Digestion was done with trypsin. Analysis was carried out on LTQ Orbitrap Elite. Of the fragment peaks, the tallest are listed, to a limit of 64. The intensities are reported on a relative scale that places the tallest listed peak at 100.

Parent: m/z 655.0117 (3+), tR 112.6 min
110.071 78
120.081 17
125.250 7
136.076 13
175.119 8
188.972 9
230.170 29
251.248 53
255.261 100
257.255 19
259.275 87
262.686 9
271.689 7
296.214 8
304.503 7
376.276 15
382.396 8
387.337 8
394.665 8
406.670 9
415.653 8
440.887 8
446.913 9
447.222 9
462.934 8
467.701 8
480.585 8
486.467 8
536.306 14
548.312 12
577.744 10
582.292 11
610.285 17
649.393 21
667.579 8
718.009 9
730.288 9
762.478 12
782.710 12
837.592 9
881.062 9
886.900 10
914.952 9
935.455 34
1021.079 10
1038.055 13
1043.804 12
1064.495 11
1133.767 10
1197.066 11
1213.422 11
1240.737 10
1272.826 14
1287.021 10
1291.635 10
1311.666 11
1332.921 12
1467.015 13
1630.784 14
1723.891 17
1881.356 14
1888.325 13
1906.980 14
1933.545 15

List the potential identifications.
1. (tmt)-GC(cam)YPLDEHILC(cam)K(tmt), 99%

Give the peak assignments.
- 376.276: y1
- 536.306: y2
- 649.393: y3
- 762.478: y4
- 447.222: b2
- 610.285: b3
- 935.455: b6
- 1064.495: b7
- 582.292: a3
- 110.071: Imm-H
- 136.076: Imm-Y
- 230.170: whole tag

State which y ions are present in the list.
y1, y2, y3 and y4.

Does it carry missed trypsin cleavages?
None were missed.

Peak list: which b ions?
b2, b3, b6 and b7.